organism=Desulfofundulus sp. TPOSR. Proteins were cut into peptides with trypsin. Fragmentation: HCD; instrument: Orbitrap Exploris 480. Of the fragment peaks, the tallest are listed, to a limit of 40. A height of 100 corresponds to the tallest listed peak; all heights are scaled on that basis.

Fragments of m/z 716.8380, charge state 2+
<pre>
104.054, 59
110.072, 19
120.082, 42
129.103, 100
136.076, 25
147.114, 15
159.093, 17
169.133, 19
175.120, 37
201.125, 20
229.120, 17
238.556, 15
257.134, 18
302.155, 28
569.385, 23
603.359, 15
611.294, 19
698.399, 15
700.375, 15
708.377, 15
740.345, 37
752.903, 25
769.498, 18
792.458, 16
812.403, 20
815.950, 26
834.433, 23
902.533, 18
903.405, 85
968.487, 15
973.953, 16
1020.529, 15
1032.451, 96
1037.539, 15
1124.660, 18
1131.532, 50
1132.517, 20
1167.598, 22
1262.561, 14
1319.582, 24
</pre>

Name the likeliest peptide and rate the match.
IGMVEYESFMAR (almost certain, 99%)

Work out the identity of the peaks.
M immonium (104.05); F immonium (120.08); Y immonium (136.08); y1 (175.12); internal-VE-28 (201.13); internal-VE (229.12); b3 (302.16); y5 (611.29); y6 (740.35); y7 (903.41); y8 (1032.45); y10 (1262.56); y11 (1319.58)

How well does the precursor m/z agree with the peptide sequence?
From the calculated m/z, 716.8336, an error of +6.1 ppm follows.